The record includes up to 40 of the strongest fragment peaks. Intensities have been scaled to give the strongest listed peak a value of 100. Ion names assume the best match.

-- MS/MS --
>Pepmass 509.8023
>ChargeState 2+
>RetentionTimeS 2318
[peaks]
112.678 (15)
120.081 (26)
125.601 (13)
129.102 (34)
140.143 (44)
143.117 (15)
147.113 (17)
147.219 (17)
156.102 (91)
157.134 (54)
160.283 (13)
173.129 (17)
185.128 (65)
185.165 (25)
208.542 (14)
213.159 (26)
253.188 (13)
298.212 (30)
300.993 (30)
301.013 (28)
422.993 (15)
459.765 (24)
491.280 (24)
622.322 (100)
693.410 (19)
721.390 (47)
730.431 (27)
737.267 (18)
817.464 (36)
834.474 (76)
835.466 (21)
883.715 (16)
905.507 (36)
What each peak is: 622.322 [y5], 834.474 [y7], 185.128 [b2], 157.134 [a2], 721.390 [y6], 905.507 [y8], 129.102 [y1-H2O], 298.212 [b3], 213.159 [int(LV)], 185.165 [int(LV-CO)], 491.280 [y4], 147.113 [y1]
Proposed sequence: LALVMK(+72.02)SGK
Estimated confidence: 0.90
Alternatives: none found
Mods: lactylation on K6; Molecular formula: C45H83N11O13S; Calculated monoisotopic mass: 1017.5893 Da; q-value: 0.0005; Precursor neutral mass: 1017.590 Da; Order not shown by the fragments: K6-G8

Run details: The sample originates from Frankliniella sp. BIOUG14947-G11. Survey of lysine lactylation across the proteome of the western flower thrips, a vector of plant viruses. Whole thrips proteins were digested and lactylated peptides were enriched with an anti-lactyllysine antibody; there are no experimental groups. Proteins were cut into peptides with trypsin. For these measurements the instrument was Q Exactive HF and fragmentation was done by HCD.